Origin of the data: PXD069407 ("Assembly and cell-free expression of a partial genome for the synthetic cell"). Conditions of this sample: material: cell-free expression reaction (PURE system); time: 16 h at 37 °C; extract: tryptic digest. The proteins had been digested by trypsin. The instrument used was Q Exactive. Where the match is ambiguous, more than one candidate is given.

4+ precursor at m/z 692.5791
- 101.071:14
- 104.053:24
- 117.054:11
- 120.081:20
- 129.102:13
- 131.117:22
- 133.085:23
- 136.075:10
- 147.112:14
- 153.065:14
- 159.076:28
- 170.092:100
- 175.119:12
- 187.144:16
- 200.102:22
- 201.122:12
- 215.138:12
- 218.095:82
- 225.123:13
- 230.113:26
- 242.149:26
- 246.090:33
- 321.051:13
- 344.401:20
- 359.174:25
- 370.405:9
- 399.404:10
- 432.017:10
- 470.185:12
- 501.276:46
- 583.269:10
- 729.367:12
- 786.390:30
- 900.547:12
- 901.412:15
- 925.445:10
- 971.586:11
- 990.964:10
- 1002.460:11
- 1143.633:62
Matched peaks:
- y1, 175.119
- y4, 501.276
- y6, 729.367
- y7, 786.390
- y8, 901.412
- y9, 1002.460
- y18(2+), 925.445
- y19(2+), 990.964
- b2, 246.090
- b3, 359.174
- a2, 218.095
- int(GAA), 200.102
- int(TGA), 230.113
- int(GAI), 242.149
- immonium Q, 101.071
- immonium M, 104.053
Peptide: NMITGAAQMDGAILVVAATDGPMPQTR with a calcium ion in place of two protons (+37.947 Da); the site is not settled (40%)
Observed mass: 2766.287 Da